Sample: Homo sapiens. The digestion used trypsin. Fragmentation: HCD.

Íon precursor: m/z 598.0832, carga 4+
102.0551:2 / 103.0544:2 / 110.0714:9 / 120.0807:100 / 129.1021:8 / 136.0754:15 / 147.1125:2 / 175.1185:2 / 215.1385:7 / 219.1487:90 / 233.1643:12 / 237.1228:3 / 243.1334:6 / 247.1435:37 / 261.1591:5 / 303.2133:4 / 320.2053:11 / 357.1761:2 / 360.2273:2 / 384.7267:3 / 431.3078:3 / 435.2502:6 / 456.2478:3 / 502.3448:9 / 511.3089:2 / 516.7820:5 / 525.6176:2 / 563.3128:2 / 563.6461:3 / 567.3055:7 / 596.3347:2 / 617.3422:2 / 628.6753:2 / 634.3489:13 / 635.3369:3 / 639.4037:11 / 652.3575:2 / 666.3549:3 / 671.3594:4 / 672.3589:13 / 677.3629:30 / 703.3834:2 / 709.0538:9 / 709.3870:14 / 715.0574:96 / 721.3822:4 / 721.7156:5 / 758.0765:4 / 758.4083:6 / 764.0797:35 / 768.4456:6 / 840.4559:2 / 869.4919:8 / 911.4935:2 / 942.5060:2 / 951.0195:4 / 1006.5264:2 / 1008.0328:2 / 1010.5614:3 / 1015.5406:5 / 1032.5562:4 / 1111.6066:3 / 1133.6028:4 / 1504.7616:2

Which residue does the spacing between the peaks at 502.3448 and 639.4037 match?
The match is histidine (H): gap 137.0589, residue mass 137.0589.

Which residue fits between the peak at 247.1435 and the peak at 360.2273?
Taking the difference yields 113.0838, in agreement with leucine or isoleucine (L/I), residue mass 113.0841.

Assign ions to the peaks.
147.1125  y1+ +K
303.2133  y2+ +R
431.3078  y3+ +K
502.3448  y4+ +A
639.4037  y5+ +H
320.2053  y5++
768.4456  y6+ +E
384.7267  y6++
869.4919  y7+ +T
435.2502  y7++
1032.5562  y8+ +Y
516.7820  y8++
1133.6028  y9+ +T
567.3055  y9++
652.3575  y11++ +AV
525.6176  y13+++ +RD
563.3128  y14+++ +I
596.3347  y15+++ +V
951.0195  y16++ +N
634.3489  y16+++
1015.5406  y17++ +E
677.3629  y17+++
715.0574  y18+++ +L
764.0797  y19+++ +F
247.1435  b2+ +VF
360.2273  b3+ +L
129.1021  y1-H2O+
942.5060  y16-NH3++
1006.5264  y17-H2O++
219.1487  a2+
215.1385  int(LE-CO)
233.1643  int(FL-CO)
243.1334  int(LE)
261.1591  int(FL)
357.1761  int(LEN)
456.2478  int(LENV)
102.0551  E immonium
110.0714  H immonium
120.0807  F immonium
136.0754  Y immonium
563.6461  y14+++ M+1

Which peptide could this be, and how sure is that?
VFLENVIRDAVTYTEHAKRK [high, 99%]

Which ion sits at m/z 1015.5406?
m/z 1015.5406, ion y17++, the last 17 residues (ENVIRDAVTYTEHAKRK), charge 2+.

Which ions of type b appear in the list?
b2 and b3.